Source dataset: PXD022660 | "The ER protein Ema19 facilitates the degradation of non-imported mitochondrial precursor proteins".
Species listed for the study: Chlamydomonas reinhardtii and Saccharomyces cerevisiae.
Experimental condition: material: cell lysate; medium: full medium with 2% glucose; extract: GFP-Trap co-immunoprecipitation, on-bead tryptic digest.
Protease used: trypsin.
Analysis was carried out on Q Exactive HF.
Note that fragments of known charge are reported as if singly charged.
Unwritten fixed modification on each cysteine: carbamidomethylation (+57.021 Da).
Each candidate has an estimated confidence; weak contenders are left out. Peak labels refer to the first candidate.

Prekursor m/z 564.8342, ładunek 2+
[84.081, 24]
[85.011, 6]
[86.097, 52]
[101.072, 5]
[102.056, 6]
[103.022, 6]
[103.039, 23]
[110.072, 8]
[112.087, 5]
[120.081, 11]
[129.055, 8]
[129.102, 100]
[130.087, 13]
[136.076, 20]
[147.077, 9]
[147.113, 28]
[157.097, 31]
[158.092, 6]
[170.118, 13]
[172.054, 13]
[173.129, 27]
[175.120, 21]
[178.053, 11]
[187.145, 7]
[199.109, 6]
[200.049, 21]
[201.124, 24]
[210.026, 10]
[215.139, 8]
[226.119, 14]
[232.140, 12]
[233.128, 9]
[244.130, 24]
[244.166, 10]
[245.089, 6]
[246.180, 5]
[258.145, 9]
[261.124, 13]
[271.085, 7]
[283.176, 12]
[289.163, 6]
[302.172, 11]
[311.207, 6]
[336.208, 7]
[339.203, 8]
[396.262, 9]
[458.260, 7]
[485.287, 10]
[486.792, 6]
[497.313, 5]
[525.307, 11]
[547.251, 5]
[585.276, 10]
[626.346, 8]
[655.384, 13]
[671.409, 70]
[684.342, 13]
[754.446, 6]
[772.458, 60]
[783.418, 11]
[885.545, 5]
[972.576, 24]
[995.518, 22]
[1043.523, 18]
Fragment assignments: 147.11 is y1; 671.41 is y6; 336.21 is y6(2+); 772.46 is y7; 885.55 is y8; 972.58 is y9; 486.79 is y9(2+); 157.10 is b2; 244.13 is b3; 458.26 is b5; 130.09 is y1-NH3; 258.15 is y2-H2O; 754.45 is y7-H2O; 226.12 is b3-H2O; 339.20 is b4-H2O; 129.10 is a2; 173.13 is internal-SI-CO; 187.15 is internal-IT-CO; 199.11 is internal-TP; 201.12 is internal-SI; 215.14 is internal-IT; 283.18 is internal-PGK; 302.17 is internal-SIT; 396.26 is internal-PGKI; 525.31 is internal-PGKIE; 84.08 is imm(K-NH3); 86.10 is imm(L/I); 102.06 is imm(E)
Leading candidate: GVSITPGKIEK
Match confidence: 0.99
Also possible: none close
Mods: none | Molecular formula: C50H89N13O16 | Mass error: -1.0 ppm | Bond coverage: 5 of 10 | Neutral mass: 1127.654 Da | Residues whose order the peaks leave open: G1-V2, P6-E10